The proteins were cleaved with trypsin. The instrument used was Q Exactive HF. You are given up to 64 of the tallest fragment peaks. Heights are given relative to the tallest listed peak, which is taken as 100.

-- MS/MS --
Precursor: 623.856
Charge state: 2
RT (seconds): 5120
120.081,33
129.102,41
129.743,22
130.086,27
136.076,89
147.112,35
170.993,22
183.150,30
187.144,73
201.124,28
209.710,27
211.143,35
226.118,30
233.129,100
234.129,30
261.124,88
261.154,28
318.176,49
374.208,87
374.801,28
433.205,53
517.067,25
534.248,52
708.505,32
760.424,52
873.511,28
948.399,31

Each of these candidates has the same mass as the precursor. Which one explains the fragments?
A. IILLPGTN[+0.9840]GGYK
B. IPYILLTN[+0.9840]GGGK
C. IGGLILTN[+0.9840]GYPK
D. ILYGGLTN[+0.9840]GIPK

B
Compare the matched b and y ions: 1 for A, 9 for B, 1 for C and 1 for D.

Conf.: 99%
Fragment matches: 147.112: y1, 261.154: y3, 318.176: y4, 433.205: y5, 534.248: y6, 760.424: y8, 873.511: y9, 211.143: b2, 374.208: b3, 129.102: y1-H2O, 130.086: y1-NH3, 183.150: a2, 233.129: int PY-CO, 261.124: int PY, 136.076: Imm-Y